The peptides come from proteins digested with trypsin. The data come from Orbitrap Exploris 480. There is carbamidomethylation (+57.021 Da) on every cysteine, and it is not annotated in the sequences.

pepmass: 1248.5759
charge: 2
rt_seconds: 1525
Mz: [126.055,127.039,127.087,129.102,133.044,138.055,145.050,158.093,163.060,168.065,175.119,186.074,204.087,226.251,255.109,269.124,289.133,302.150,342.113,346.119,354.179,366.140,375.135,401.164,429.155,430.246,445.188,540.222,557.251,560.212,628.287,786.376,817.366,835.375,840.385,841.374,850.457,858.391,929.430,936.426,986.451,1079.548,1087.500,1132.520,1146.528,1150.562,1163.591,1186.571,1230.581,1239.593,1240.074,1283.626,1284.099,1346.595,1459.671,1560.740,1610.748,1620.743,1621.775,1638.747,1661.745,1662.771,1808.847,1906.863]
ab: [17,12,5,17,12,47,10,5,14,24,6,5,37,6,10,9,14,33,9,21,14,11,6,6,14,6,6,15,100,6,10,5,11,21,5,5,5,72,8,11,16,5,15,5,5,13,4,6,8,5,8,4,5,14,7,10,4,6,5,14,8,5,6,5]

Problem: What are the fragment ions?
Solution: imm C(cam) (133.044) | a2 (158.093) | int. PGN (269.124) | int. CK (289.133) | y2 (302.150) | b3 (346.119) | int. CVD (375.135) | int. PGNC (429.155) | y3 (430.246) | b4 (445.188) | int. PGNCK (557.251) | b5 (560.212) | b7-H2O (817.366) | b7 (835.375) | y7-NH3 (841.374) | y7 (858.391) | y8 (929.430) | b8 (936.426) | y9 (986.451) | y10 (1087.500) | b21++ (1146.528) | b10 (1150.562) | y11 (1186.571) | precursor-NH3++ (1240.074) | y12 (1346.595) | y13 (1459.671) | y14 (1560.740) | b15-H2O (1620.743) | b15 (1638.747) | y16 (1808.847) | b18 (1906.863)

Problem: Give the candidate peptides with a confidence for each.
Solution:
#1 NACVDKFTTLCVTGAPGNCKPW	confident, 99%